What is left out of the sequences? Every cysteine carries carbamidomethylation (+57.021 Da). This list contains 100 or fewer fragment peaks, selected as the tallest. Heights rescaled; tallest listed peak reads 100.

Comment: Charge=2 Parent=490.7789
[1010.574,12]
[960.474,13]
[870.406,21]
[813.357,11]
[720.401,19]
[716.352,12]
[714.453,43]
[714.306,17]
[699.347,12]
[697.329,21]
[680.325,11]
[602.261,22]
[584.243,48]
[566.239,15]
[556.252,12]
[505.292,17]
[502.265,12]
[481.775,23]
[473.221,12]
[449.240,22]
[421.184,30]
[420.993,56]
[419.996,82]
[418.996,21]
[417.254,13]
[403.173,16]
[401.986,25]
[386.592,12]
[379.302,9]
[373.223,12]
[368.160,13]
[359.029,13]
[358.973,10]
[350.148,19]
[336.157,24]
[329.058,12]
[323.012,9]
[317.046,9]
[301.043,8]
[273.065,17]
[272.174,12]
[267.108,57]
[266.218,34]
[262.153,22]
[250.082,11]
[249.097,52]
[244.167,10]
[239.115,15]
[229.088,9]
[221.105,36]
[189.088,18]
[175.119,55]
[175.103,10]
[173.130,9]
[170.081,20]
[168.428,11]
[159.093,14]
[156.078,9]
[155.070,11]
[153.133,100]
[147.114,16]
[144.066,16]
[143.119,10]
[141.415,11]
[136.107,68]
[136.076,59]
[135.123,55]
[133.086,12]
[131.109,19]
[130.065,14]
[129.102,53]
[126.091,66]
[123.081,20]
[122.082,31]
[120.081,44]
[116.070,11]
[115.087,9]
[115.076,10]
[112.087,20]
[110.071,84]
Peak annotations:
m/z 153.133: y1 +K(+6)
m/z 266.218: y2 +I
m/z 379.302: y3 +L
m/z 714.453: y6 +TAY
m/z 267.108: b2 +EH
m/z 368.160: b3 +T
m/z 602.261: b5 +AY
m/z 135.123: y1-H2O
m/z 136.107: y1-NH3
m/z 417.254: y7-H2O²⁺
m/z 249.097: b2-H2O
m/z 350.148: b3-H2O
m/z 421.184: b4-H2O
m/z 584.243: b5-H2O
m/z 697.329: b6-H2O
m/z 239.115: a2
m/z 481.775: prec-H2O²⁺
m/z 336.157: int TAY
m/z 449.240: int TAYL
m/z 110.071: immonium H
m/z 136.076: immonium Y
Putative IDs: {"EHTAYLIK(+6)": "99%"}
Mods: a heavy SILAC label on K8
Formula: C39[13C]6H71N11O13
Calculated mass: 979.5434 Da
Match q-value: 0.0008
Source protein: Cytochrome b-c1 complex subunit 1, mitochondrial (Uqcrc1, Q9CZ13)
Residues: 127-134
Order not fixed by the main ion series: E1-H2, A4-Y5

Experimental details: The sample was taken from Mus musculus. Liver extracts in 8 M urea with inhibitors, mixed with heavy SILAC reference, reduced, alkylated, LysC/trypsin digested, HLB desalted; anti-malonyl-lysine immunoaffinity enrichment; nanoLC C18 90-min gradient on Orbitrap Exploris 480. Conditions of this sample: material: liver; genotype: Acsf3 knockdown (sh-Acsf3); time: 21 hour; extract: anti-malonyl-lysine antibody enrichment; spike-in: heavy SILAC liver reference mix. Proteins were proteolysed with trypsin. MS/MS on Orbitrap Exploris 480, fragmentation by HCD.